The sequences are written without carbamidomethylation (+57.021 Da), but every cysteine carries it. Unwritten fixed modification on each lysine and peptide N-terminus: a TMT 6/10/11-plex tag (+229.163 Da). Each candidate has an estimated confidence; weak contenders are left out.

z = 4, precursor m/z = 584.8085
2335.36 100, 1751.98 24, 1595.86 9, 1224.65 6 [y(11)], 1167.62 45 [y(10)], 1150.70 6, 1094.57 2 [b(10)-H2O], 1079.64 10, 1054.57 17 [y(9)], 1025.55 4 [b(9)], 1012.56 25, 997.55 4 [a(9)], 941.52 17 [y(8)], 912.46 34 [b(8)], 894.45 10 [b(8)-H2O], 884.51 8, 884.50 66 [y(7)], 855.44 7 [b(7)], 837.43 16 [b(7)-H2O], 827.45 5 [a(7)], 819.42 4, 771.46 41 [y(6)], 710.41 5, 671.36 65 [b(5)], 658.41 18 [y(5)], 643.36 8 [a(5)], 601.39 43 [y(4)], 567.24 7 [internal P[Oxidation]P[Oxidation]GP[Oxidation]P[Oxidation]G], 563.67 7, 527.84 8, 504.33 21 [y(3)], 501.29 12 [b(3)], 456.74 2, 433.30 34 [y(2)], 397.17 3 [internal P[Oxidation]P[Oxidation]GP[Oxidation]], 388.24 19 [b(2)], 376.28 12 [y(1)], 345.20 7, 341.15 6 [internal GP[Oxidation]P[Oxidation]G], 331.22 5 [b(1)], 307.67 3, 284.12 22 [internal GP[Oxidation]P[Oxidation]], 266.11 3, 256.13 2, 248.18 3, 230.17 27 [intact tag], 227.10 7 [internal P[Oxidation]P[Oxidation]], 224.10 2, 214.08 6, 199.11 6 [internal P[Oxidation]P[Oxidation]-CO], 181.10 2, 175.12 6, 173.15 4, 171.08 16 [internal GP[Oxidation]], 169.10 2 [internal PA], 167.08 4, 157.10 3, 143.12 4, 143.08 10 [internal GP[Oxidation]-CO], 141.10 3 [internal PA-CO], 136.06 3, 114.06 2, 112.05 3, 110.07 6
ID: TGP[Oxidation]P[Oxidation]GPSGISGP[Oxidation]P[Oxidation]GP[Oxidation]P[Oxidation]GPAGK, 75%

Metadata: The sample was prepared from Homo sapiens. Conditions of this sample: material: esophageal biopsy; multiplexed: Barrett's esophagus, paired adjacent normal and non-Barrett's control biopsies. Proteolytic enzyme: trypsin. Recorded on Q Exactive HF-X. Peaks come from MaxQuant's processed lists, in which most multiply charged fragments are given as 1+.